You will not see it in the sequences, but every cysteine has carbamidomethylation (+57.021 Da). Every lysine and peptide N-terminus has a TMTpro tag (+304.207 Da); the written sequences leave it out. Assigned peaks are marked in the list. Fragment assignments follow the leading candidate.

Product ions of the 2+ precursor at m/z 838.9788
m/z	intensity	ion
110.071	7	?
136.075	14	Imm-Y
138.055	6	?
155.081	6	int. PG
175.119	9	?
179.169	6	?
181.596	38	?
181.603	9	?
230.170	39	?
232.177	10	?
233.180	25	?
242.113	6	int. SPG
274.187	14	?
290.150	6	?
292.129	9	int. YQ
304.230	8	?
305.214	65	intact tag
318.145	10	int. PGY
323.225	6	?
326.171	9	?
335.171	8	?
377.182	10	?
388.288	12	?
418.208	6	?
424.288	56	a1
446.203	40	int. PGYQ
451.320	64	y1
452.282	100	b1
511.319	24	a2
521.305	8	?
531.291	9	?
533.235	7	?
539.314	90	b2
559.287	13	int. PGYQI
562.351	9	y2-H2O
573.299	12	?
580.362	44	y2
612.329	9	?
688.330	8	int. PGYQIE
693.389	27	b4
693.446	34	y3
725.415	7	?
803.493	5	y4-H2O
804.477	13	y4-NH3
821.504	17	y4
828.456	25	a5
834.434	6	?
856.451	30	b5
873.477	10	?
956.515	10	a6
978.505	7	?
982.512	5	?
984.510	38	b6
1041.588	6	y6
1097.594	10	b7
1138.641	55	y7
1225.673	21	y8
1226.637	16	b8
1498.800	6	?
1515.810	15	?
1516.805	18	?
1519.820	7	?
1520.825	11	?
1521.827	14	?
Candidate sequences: {"FSPGYQIEK": 0.99}
Formula: C66[13C]14H123N13[15N]4O21
Error: -0.0 ppm
Share of listed intensity explained: 70%
Bonds covered: 8 of 8
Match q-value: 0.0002
Observed mass: 1675.943 Da

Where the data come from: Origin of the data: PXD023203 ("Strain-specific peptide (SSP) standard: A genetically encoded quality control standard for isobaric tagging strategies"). Species sampled: Mus musculus. The digestion used trypsin. Spectra from Orbitrap Eclipse, fragmentation method HCD.